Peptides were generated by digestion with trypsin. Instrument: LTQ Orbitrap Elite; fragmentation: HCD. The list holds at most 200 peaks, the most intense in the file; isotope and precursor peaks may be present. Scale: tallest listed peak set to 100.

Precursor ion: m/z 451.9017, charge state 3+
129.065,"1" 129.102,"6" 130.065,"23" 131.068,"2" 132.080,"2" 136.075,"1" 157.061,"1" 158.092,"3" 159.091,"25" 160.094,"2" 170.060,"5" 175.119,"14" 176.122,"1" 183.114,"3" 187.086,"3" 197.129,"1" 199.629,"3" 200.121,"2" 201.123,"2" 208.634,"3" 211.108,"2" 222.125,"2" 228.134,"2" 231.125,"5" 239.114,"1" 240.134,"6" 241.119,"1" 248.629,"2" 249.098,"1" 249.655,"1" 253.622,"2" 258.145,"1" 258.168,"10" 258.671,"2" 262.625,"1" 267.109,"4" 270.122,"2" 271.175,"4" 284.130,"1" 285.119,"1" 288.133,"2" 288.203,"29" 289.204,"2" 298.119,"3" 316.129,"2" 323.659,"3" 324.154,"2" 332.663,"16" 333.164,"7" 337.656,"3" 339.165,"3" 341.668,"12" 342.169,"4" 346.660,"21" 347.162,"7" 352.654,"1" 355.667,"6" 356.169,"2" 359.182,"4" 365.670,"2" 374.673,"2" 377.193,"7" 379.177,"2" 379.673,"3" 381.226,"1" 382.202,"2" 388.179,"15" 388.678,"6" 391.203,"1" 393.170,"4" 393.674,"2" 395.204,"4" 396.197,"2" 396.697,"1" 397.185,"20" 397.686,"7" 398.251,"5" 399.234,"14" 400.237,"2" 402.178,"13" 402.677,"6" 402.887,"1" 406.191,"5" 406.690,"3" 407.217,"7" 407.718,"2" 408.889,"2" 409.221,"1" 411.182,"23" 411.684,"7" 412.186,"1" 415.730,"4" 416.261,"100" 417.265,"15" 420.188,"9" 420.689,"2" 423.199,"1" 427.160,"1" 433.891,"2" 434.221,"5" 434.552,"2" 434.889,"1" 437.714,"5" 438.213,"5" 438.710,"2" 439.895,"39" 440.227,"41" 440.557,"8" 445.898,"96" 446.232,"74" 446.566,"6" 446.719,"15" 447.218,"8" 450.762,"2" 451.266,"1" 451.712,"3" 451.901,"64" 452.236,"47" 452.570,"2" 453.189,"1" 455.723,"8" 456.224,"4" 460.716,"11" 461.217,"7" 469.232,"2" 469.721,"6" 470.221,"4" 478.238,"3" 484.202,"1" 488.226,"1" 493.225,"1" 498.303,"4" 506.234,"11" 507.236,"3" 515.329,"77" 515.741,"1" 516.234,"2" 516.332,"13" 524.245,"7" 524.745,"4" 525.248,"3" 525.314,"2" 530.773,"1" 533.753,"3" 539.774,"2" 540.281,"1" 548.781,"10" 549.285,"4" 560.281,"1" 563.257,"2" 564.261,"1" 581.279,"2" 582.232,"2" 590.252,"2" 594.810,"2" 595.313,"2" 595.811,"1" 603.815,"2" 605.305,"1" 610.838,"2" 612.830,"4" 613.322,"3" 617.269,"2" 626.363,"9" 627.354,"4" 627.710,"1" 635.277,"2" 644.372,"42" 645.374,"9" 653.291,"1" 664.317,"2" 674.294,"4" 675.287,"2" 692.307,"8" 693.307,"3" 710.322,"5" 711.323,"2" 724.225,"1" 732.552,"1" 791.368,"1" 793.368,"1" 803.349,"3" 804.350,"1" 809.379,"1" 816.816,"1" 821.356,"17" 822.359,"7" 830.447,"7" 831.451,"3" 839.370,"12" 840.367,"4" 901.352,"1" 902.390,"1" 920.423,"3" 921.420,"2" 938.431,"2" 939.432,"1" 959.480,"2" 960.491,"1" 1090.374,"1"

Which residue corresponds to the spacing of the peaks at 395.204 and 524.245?
The two peaks differ by 129.041; this matches glutamate (E), residue mass 129.043.

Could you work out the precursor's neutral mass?
Take the m/z, subtract 1.00728, multiply what remains by 3, and you get 1352.683 Da.

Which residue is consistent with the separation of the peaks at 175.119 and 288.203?
A difference of 113.084 is observed; it matches leucine or isoleucine (L/I), residue mass 113.084.

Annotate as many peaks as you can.
- 158.09: y1-NH3
- 159.09: imm(W)
- 160.09: imm(W) M+1
- 175.12: y1
- 176.12: y1 M+1
- 200.12: y3-NH3^2+
- 208.63: y3^2+
- 228.13: VQ internal
- 239.11: HE-CO internal
- 240.13: b2-H2O
- 241.12: b2-NH3
- 249.10: HE-H2O internal
- 249.66: y4-NH3^2+
- 253.62: b4-H2O^2+
- 258.15: b2
- 258.17: y4^2+
- 258.67: y4^2+ M+1
- 262.63: b4^2+
- 267.11: HE internal
- 271.18: y2-NH3
- 288.13: EW-CO internal
- 288.20: y2
- 289.20: y2 M+1
- 298.12: EW-H2O internal
- 316.13: EW internal
- 346.66: b5-H2O^2+
- 347.16: b5-H2O^2+ M+1
- 355.67: b5^2+
- 356.17: b5^2+ M+1
- 377.19: b3-H2O
- 395.20: b3
- 398.25: y3-H2O
- 399.23: y3-NH3
- 400.24: y3-NH3 M+1
- 407.22: y6-NH3^2+
- 407.72: y6-NH3^2+ M+1
- 408.89: y9^3+
- 409.22: y9^3+ M+1
- 411.18: b6-H2O^2+
- 411.68: b6-H2O^2+ M+1
- 412.19: b6-H2O^2+ M+2
- 415.73: y6^2+
- 416.26: y3
- 417.27: y3 M+1
- 420.19: b6^2+
- 420.69: b6^2+ M+1
- 445.90: parent-H2O^3+
- 446.23: parent-H2O^3+ M+1
- 446.57: parent-H2O^3+ M+2
- 451.90: parent^3+
- 452.24: parent^3+ M+1
- 452.57: parent^3+ M+2
- 453.19: HEW internal
- 460.72: b7-H2O^2+
- 461.22: b7-H2O^2+ M+1
- 469.72: b7^2+
- 470.22: b7^2+ M+1
- 498.30: y4-NH3
- 506.23: b4-H2O
- 507.24: b4-H2O M+1
- 515.33: y4
- 516.33: y4 M+1
- 524.25: b4
- 525.25: b4 M+1
- 533.75: b8^2+
- 539.77: y8-H2O^2+
- 540.28: y8-H2O^2+ M+1
- 548.78: y8^2+
- 549.29: y8^2+ M+1
- 581.28: KHEW internal
- 582.23: HEWE internal
- 603.82: y9-H2O^2+
- 612.83: y9^2+
- 626.36: y5-H2O
- 627.35: y5-NH3
- 644.37: y5
- 645.37: y5 M+1
- 692.31: b5-H2O
- 693.31: b5-H2O M+1
- 710.32: b5
- 711.32: b5 M+1
- 821.36: b6-H2O
- 822.36: b6-H2O M+1
- 830.45: y6
- 831.45: y6 M+1
- 839.37: b6
- 840.37: b6 M+1
- 920.42: b7-H2O
- 921.42: b7-H2O M+1
- 938.43: b7
- 939.43: b7 M+1

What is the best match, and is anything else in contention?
{"EKHEWEVQIR": "secure"}